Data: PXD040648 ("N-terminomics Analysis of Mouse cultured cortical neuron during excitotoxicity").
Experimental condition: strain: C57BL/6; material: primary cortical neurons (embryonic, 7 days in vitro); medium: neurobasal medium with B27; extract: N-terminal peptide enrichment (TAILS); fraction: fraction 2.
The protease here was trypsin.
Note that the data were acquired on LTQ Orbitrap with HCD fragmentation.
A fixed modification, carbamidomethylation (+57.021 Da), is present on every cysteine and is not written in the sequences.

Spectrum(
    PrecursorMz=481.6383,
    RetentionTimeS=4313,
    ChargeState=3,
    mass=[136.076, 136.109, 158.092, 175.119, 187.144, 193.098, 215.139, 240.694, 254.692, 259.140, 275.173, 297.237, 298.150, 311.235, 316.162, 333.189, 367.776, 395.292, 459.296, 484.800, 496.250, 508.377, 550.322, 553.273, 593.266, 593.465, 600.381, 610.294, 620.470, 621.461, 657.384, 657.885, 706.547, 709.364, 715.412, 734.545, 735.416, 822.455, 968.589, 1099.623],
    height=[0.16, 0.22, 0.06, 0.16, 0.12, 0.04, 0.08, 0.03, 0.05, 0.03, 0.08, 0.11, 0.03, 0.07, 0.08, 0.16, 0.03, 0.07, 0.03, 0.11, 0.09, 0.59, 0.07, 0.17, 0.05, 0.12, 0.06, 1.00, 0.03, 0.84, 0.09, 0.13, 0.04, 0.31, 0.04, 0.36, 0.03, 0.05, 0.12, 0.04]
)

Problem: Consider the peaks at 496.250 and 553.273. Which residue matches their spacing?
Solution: For a gap of 57.023, the match is glycine (G), with residue mass 57.021.

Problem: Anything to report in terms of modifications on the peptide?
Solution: Yes, the following: a deuterated dimethyl label on the N-terminus and a deuterated dimethyl label on K2.

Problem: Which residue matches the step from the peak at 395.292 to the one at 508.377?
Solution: The difference is 113.085, which corresponds to leucine or isoleucine (L/I), residue mass 113.084.

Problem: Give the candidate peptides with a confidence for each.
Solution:
1. (me2+4)-MK(me2+4)ALILVGGYGTR | 90%

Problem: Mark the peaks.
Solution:
136.076  imm Y
136.109  a1+
158.092  y1-NH3+
175.119  y1+
254.692  b4++
259.140  y2-NH3+
311.235  b5++
316.162  y3-NH3+
333.189  y3+
367.776  b6++
395.292  b3+
496.250  y4+
508.377  b4+
553.273  y5+
593.266  y6-NH3+
593.465  a5+
610.294  y6+
621.461  b5+
706.547  a6+
709.364  y7+
734.545  b6+
822.455  y8+

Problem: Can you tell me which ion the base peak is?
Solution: m/z 610.294 is due to y6+, that is, the last 6 residues (GGYGTR), charge 1+.

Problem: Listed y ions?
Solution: y1, y3, y4, y5, y6, y7 and y8.

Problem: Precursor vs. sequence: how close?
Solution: From the calculated m/z, 481.6383, an error of 0.0 ppm follows.

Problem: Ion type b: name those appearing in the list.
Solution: b3, b4, b5 and b6.